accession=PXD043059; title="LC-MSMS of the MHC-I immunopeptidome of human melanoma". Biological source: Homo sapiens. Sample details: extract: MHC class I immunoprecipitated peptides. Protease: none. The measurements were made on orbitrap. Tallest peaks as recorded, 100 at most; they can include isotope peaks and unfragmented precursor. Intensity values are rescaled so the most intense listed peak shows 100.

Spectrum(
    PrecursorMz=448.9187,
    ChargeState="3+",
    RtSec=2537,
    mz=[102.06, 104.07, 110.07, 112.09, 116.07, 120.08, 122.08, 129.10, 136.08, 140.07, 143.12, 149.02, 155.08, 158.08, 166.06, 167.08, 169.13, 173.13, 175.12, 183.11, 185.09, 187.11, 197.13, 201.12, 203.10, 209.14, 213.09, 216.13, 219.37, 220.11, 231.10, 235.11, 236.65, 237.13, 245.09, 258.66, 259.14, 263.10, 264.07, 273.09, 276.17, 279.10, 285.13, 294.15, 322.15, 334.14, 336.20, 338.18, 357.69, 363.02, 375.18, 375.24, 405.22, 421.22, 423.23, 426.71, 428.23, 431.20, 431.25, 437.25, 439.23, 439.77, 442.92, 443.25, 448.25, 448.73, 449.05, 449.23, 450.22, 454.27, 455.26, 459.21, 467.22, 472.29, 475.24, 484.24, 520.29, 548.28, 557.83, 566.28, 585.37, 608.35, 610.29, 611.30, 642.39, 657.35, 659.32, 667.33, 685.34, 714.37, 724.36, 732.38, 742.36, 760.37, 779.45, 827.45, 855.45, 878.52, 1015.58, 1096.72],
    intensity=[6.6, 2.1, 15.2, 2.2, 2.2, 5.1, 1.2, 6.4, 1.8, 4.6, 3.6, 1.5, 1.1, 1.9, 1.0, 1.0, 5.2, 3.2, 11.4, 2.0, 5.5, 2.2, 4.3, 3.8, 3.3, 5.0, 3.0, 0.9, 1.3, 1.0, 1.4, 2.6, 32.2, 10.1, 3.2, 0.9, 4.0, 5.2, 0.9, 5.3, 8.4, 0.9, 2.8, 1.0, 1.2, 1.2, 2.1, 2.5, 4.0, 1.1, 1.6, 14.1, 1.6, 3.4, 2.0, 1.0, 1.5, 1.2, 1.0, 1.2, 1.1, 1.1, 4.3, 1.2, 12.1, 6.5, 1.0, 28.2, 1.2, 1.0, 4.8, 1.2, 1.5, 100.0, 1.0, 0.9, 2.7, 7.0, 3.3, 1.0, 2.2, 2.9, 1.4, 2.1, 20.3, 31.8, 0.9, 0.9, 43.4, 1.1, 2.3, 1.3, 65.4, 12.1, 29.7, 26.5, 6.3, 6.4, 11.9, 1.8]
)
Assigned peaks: 175.12 y1; 276.17 y2; 375.24 y3; 472.29 y4; 236.65 y4++; 585.37 y5; 642.39 y6; 779.45 y7; 878.52 y8; 1015.58 y9; 557.83 y10++; 608.35 y11++; 231.10 b2; 467.22 b4; 760.37 b7; 259.14 y2-NH3; 454.27 y4-H2O; 455.26 y4-NH3; 213.09 b2-H2O; 548.28 b5-H2O; 685.34 b6-H2O; 742.36 b7-H2O; 855.45 b8-H2O; 428.23 b8-H2O++; 102.06 a1; 203.10 a2; 439.23 a4; 732.38 a7; 442.92 prec-H2O+++; 169.13 internal PV-CO; 173.13 internal TV-CO; 183.11 internal TV-H2O; 197.13 internal PV; 201.12 internal TV; 294.15 internal VHG; 336.20 internal VHV; 338.18 internal TVH; 405.22 internal HGLP; 110.07 H immonium; 112.09 R-NH3 immonium; 443.25 prec-H2O+++ isotope
Putative IDs:
#1 ETVHVHGLPVTR - 0.99
PTMs: none; Molecular formula: C59H97N19O17; Theoretical neutral mass: 1343.7310 Da; Precursor error: +2.4 ppm; Intensity explained: 67%; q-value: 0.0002; Neutral mass: 1343.734 Da; Residues whose order the peaks leave open: none